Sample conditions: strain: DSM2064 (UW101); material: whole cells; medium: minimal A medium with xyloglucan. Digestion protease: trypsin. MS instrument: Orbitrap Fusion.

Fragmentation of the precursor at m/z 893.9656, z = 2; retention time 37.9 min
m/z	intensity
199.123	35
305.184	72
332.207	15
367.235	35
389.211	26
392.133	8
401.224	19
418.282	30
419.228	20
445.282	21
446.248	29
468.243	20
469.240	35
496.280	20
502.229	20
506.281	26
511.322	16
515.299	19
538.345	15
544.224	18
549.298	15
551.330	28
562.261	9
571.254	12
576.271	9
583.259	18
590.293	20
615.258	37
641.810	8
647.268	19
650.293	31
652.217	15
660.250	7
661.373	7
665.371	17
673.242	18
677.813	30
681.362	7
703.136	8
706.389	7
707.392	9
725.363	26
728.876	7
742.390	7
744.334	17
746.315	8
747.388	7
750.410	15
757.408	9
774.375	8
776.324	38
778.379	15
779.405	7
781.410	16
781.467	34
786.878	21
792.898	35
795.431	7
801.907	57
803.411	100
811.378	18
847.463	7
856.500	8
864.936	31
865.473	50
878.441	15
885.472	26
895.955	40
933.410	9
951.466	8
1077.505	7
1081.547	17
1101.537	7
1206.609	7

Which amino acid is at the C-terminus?
Residue: lysine (K).

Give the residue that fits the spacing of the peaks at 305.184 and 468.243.
Between the peaks lies a gap of 163.059, matching tyrosine (Y), for which the residue mass is 163.063.

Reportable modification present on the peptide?
None.

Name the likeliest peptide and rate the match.
AIFLNFGDKEALYASK
P(correct): 0.99

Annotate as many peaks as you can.
ion	m/z
y3	305.184
y4	468.243
y7	781.410
y10	1081.547
y14++	801.907
b4	445.282
b6	706.389
b8	878.441
b11	1206.609
y8-H2O++	446.248
y14-H2O++	792.898
int ALYA	419.228

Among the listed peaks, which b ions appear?
b4, b6, b8 and b11.